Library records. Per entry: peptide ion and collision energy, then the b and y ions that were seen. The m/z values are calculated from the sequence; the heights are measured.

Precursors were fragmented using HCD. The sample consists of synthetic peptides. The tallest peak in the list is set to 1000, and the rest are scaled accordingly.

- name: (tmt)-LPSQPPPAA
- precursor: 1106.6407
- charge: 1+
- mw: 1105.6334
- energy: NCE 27
258.145, 30 <y3>
343.254, 140 <b1>
355.198, 90 <y4>
440.307, 20 <b2>
452.250, 720 <y5>
527.339, 40 <b3>
580.309, 10 <y6>
655.398, 1000 <b4>
752.450, 120 <b5>
764.394, 210 <y8>
849.503, 10 <b6>
1017.593, 60 <b8>

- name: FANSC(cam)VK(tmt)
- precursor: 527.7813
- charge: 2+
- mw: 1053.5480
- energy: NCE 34
219.113, 320 <b2>
333.156, 150 <b3>
361.707, 70 <y4++>
376.276, 1000 <y1>
418.729, 30 <y5++>
420.188, 110 <b4>
475.344, 700 <y2>
635.375, 460 <y3>
722.407, 450 <y4>
836.450, 220 <y5>
907.487, 20 <y6>

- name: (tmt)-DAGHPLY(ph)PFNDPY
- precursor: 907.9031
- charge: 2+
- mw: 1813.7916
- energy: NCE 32
279.134, 1000 <y2>
345.197, 110 <b1>
394.161, 90 <y3>
410.729, 120 <b6++>
473.256, 120 <b3>
532.244, 160 <b7++>
610.315, 1000 <b4>
654.305, 30 <b9++>
707.367, 100 <b5>
711.326, 40 <b10++>
752.325, 160 <y6>
768.840, 150 <b11++>
820.451, 480 <b6>
995.355, 60 <y7>
1063.481, 340 <b7>
1307.602, 30 <b9>
1421.645, 40 <b10>
1536.672, 100 <b11>